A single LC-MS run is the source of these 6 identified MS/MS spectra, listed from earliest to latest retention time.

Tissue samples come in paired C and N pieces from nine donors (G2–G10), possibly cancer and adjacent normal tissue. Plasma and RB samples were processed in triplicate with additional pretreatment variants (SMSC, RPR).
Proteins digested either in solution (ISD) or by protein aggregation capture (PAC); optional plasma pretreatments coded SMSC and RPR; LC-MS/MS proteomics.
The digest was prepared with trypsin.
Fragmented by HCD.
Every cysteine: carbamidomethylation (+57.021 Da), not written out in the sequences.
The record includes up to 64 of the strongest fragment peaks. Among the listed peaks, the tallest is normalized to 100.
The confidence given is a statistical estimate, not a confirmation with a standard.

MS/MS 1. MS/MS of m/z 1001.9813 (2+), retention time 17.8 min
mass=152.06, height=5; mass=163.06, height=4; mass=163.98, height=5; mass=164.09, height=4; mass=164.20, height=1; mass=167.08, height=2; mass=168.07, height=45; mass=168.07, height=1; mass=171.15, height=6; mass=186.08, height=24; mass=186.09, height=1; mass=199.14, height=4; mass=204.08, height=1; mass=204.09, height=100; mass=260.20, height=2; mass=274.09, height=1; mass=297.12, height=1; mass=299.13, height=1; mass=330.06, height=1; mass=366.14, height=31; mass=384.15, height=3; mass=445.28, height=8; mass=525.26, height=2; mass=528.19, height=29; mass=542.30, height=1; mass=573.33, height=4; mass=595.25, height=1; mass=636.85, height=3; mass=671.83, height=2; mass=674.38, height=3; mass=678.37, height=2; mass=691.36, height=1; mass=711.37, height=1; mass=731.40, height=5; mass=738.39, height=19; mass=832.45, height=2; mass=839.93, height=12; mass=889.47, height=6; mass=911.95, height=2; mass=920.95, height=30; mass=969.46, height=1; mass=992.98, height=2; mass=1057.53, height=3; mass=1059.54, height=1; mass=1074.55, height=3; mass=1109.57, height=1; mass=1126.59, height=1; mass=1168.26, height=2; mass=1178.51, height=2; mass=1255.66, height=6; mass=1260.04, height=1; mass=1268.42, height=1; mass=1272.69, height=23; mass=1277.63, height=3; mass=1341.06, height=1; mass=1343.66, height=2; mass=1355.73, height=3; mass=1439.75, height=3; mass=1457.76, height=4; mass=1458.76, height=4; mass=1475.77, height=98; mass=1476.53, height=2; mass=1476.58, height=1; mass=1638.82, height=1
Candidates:
  VVAN[+730.2644]GTGTQGQLK (fairly high)
Annotation:
- 168.07: ox HexNAc-2H2O
- 171.15: a(2)
- 186.08: ox HexNAc-H2O
- 186.09: int. AN
- 199.14: b(2)
- 204.09: ox HexNAc
- 260.20: y(2)
- 366.14: ox HexHexNAc
- 445.28: y(4)
- 525.26: b(6)-NH3
- 528.19: ox Hex2HexNAc
- 542.30: b(6)
- 573.33: y(5)
- 636.85: Y0^2
- 674.38: y(6)
- 731.40: y(7)
- 738.39: Y1^2
- 832.45: y(8)
- 839.93: Y2^2
- 889.47: y(9)
- 920.95: Y3^2
- 1057.53: y(11)-NH3
- 1074.55: y(11)
- 1126.59: b(12)
- 1272.69: Y0
- 1475.77: Y1

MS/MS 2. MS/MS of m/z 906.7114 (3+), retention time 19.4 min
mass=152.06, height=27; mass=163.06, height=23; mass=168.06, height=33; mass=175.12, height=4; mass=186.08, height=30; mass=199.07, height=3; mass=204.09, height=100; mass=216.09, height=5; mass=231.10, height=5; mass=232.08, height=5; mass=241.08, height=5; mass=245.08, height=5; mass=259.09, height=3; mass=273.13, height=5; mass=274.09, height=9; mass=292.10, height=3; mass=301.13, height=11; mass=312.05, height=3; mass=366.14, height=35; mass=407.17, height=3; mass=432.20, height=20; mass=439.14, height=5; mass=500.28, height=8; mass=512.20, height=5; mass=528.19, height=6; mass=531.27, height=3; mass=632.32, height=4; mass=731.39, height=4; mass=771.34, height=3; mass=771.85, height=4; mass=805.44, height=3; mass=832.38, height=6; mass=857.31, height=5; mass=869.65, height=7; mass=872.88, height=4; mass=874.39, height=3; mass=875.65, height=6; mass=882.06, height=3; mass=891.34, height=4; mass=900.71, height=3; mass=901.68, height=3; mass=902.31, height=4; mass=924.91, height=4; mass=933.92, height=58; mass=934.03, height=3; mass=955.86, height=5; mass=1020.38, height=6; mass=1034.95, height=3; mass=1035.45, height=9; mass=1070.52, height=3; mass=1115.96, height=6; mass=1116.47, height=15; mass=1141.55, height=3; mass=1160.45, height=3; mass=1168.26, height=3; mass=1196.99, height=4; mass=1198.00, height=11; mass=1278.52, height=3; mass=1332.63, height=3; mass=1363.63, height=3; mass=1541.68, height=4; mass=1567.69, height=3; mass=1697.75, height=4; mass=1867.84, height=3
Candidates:
  HYTNSSQDVTVPCR carrying about 1054 Da of N-glycan of unsettled composition (fairly high)
Annotation:
- 168.06: ox HexNAc-2H2O
- 175.12: y(1)
- 186.08: ox HexNAc-H2O
- 204.09: ox HexNAc
- 273.13: a(2)
- 301.13: b(2)
- 366.14: ox HexHexNAc
- 432.20: y(3)
- 528.19: ox Hex2HexNAc
- 531.27: y(4)
- 632.32: y(5)
- 731.39: y(6)
- 832.38: Y0^2
- 933.92: Y1^2
- 1035.45: Y2^2
- 1363.63: y(12)

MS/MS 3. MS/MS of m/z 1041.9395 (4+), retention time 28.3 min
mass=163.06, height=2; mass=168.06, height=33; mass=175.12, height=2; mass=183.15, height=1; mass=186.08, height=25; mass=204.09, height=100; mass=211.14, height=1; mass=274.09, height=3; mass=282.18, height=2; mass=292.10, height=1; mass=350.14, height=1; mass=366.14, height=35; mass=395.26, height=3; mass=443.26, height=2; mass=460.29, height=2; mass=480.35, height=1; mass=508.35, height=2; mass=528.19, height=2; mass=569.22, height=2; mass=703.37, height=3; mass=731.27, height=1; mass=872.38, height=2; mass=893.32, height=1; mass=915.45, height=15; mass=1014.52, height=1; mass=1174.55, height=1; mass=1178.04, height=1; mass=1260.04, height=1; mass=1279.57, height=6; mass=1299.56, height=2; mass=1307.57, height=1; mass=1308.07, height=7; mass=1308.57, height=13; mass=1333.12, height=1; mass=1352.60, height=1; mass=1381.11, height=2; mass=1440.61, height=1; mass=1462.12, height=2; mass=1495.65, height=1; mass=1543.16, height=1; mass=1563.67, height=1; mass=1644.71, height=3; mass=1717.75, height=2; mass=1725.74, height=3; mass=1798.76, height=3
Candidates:
  GLTFQQNASSM[+15.9949]CVPDQDTAIR carrying about 1810 Da of N-glycan of unsettled composition (fairly high)
Annotation:
- 168.06: ox HexNAc-2H2O
- 175.12: y(1)
- 186.08: ox HexNAc-H2O
- 204.09: ox HexNAc
- 366.14: ox HexHexNAc
- 443.26: y(4)-NH3
- 460.29: y(4)
- 528.19: ox Hex2HexNAc
- 703.37: y(6)
- 915.45: y(8)
- 1014.52: y(9)
- 1174.55: y(10)
- 1178.04: Y0^2
- 1279.57: Y1^2
- 1352.60: Y1+Fuc^2
- 1381.11: Y2^2
- 1440.61: b(13)
- 1495.65: y(13)
- 1543.16: Y4^2

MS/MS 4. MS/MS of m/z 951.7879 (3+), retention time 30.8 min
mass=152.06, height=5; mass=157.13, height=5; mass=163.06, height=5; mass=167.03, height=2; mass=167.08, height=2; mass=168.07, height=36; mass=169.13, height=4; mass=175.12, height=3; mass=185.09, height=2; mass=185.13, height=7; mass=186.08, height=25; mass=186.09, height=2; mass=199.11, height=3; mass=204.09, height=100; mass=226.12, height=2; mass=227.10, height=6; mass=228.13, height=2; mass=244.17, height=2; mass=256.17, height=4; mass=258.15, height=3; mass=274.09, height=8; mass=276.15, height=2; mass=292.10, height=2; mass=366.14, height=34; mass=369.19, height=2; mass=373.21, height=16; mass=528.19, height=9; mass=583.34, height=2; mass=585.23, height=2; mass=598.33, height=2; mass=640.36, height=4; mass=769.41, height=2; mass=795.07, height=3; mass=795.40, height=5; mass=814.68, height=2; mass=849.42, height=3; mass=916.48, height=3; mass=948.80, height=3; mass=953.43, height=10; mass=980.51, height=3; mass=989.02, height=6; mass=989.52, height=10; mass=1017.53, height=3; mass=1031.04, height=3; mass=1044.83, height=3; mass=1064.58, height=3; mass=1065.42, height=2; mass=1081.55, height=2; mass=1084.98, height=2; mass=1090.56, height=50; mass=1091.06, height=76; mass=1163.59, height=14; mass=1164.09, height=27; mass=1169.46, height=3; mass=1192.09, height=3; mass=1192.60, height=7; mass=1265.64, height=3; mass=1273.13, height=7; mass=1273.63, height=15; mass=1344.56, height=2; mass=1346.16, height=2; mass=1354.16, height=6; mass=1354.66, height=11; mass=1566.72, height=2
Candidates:
  ALAYGEKNLTFEGPLPEK plus an N-glycan near 876 Da; its composition is open (fairly high)
Annotation:
- 157.13: a(2)
- 168.07: ox HexNAc-2H2O
- 185.13: b(2)
- 186.08: ox HexNAc-H2O
- 199.11: int. PE-CO
- 204.09: ox HexNAc
- 227.10: int. PE
- 228.13: int. NL
- 256.17: b(3)
- 258.15: y(2)-H2O
- 276.15: y(2)
- 366.14: ox HexHexNAc
- 373.21: y(3)
- 528.19: ox Hex2HexNAc
- 583.34: y(5)
- 640.36: y(6)
- 769.41: y(7)
- 795.07: Y2^3
- 795.40: Y2^3+i
- 916.48: y(8)
- 989.02: Y0^2
- 989.52: Y0^2+i
- 1017.53: y(9)
- 1090.56: Y1^2
- 1091.06: Y1^2+i
- 1163.59: Y1+Fuc^2
- 1164.09: Y1+Fuc^2+i
- 1192.09: Y2^2
- 1192.60: Y2^2+i
- 1273.13: Y3^2
- 1273.63: Y3^2+i
- 1354.16: Y4^2
- 1354.66: Y4^2+i

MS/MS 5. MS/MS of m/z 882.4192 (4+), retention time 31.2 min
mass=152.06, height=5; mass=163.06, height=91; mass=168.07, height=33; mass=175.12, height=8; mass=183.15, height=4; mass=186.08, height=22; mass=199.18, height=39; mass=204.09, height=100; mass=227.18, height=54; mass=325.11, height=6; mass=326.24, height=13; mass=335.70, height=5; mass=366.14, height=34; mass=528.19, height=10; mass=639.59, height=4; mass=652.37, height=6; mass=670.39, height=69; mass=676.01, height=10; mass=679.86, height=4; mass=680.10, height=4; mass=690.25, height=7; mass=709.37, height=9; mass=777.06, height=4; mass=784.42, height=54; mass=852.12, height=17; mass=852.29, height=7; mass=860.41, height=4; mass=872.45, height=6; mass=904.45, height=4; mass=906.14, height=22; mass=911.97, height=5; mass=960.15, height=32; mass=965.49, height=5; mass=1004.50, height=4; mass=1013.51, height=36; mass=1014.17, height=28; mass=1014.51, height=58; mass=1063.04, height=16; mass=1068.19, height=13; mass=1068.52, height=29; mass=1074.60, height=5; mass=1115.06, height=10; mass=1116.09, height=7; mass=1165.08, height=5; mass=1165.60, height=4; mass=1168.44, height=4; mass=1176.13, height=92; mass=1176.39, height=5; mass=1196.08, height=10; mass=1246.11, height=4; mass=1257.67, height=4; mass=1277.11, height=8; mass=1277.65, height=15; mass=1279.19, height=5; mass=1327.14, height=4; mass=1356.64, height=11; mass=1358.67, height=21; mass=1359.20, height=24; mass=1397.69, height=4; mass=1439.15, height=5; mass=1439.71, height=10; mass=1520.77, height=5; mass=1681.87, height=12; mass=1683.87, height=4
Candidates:
  IIVPLNNREN[+1378.4757]ISDPTSPLR (fairly high)
Annotation:
- 168.07: ox HexNAc-2H2O
- 175.12: y(1)
- 186.08: ox HexNAc-H2O
- 199.18: a(2)
- 204.09: ox HexNAc
- 227.18: b(2)
- 326.24: b(3)
- 335.70: y(6)^2
- 366.14: ox HexHexNAc
- 528.19: ox Hex2HexNAc
- 652.37: y(6)-H2O
- 670.39: y(6)
- 679.86: Y3^4
- 680.10: Y3^4+i
- 784.42: Y1^3
- 852.12: Y2^3
- 872.45: y(8)
- 906.14: Y3^3
- 911.97: y(16)^2
- 960.15: Y4^3
- 1014.17: Y5^3
- 1014.51: Y5^3+i
- 1074.60: Y0^2
- 1176.13: Y1^2

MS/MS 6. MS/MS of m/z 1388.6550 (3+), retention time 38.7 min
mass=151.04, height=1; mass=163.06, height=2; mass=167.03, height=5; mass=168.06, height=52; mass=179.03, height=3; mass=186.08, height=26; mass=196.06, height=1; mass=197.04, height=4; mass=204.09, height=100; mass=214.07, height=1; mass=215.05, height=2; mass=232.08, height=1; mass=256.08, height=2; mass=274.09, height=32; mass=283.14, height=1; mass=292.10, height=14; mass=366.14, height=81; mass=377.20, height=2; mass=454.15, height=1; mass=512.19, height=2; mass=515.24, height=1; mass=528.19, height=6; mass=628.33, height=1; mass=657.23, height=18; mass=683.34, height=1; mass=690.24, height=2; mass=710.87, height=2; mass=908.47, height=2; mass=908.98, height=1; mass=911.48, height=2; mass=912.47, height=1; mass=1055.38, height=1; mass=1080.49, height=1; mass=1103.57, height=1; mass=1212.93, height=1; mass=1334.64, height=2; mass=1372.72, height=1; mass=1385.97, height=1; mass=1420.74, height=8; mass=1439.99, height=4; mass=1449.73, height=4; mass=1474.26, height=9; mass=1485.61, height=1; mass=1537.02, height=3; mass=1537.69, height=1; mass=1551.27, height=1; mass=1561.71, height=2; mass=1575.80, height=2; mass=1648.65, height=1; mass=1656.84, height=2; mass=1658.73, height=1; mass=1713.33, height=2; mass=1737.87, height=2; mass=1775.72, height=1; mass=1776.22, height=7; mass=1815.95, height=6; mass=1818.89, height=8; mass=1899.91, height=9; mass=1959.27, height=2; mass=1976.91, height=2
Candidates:
  IADTNITSIPQGLPPSLTELHLDGNK with an N-glycan of about 1420 Da, composition not settled (fairly high)
Annotation:
- 168.06: ox HexNAc-2H2O
- 186.08: ox HexNAc-H2O
- 204.09: ox HexNAc
- 283.14: int. PQG
- 366.14: ox HexHexNAc
- 515.24: b(5)
- 528.19: ox Hex2HexNAc
- 628.33: b(6)
- 683.34: y(6)
- 710.87: y(13)^2
- 908.47: y(17)^2
- 911.48: b(9)-H2O
- 912.47: b(9)-NH3
- 1212.93: Y5^3
- 1372.72: Y0^2
- 1420.74: y(13)
- 1474.26: Y1^2
- 1575.80: Y2^2
- 1656.84: Y3^2
- 1737.87: Y4^2
- 1815.95: y(17)
- 1818.89: Y5^2